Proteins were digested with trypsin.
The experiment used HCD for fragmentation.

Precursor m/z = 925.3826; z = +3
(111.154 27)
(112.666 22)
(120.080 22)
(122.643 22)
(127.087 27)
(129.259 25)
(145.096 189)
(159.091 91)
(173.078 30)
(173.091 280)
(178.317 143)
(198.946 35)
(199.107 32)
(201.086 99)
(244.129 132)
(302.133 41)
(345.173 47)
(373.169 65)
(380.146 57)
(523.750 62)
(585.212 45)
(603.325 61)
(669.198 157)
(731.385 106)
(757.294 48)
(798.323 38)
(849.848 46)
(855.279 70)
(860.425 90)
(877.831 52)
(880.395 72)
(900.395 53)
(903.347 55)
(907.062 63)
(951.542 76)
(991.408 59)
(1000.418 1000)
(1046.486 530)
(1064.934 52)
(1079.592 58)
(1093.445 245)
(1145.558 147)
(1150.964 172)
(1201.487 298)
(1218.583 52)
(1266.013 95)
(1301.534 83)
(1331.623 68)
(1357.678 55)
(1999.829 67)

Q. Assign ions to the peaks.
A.
ion	m/z
y16++	1000.418
y10+	1046.486
y20++	1201.487
b2+	173.091
y18++	1093.445
a2+	145.096
y19++	1150.964
PC[+125.0477]C[+125.0477]D internal	669.198
y11+	1145.558
b3+	244.129
y7+	731.385
AQ[+0.9840] internal	201.086
y21++	1266.013
W immonium	159.091
y8+	860.425
y22++	1301.534
PC[+125.0477]C[+125.0477]DW internal	855.279
y12+	1331.623
y16+	1999.829
b4+	373.169
y10++	523.750
y5+	603.325
y16-H2O++	991.408
y17++	1064.934
b8-H2O+	757.294
AQ[+0.9840]T internal	302.133

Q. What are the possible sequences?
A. TAAQ[+0.9840]TDGEPC[+125.0477]C[+125.0477]DWVGEEGAGHYVK (99%)

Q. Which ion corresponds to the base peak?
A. The identity of the m/z 1000.418 peak is y16++: the last 16 residues (PCCDWVGEEGAGHYVK), charge 2+.

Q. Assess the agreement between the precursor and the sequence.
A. Theoretical m/z 925.3830; mass error -0.4 ppm.

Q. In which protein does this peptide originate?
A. 6-phosphogluconate dehydrogenase, decarboxylating (AAT19DRAFT_15167, A0A2T0A6H7, Rhodotorula toruloides), residues 162 to 185 (not unique: other genes encoding it, 3).